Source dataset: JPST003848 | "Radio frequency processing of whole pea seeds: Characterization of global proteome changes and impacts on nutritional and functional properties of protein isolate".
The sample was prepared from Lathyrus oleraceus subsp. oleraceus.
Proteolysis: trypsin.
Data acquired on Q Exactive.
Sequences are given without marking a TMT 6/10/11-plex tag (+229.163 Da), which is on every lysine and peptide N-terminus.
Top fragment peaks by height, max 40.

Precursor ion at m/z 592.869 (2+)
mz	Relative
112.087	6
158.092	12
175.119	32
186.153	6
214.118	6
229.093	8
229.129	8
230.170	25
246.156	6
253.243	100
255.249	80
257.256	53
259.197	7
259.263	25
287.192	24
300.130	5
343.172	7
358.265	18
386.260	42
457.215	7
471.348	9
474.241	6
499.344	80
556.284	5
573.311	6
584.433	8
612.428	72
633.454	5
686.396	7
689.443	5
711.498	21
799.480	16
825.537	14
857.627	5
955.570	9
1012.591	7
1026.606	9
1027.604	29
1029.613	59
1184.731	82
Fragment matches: 175.119: y1, 246.156: y2, 474.241: y4, 573.311: y5, 686.396: y6, 799.480: y7, 287.192: b1, 386.260: b2, 499.344: b3, 612.428: b4, 711.498: b5, 825.537: b6, 158.092: y1-NH3, 229.129: y2-NH3, 343.172: y3-NH3, 457.215: y4-NH3, 556.284: y5-NH3, 259.197: a1, 358.265: a2, 471.348: a3, 584.433: a4, 1184.731: p, 214.118: int(VN), 229.093: int(NN), 300.130: int(NNA), 112.087: imm(R-NH3), 230.170: tag ion
Best hit: GVLIVNNAR
Posterior probability: 99%
Modifications: only the fixed ones
Observed mass: 1183.723 Da
Order not fixed by the main ion series: none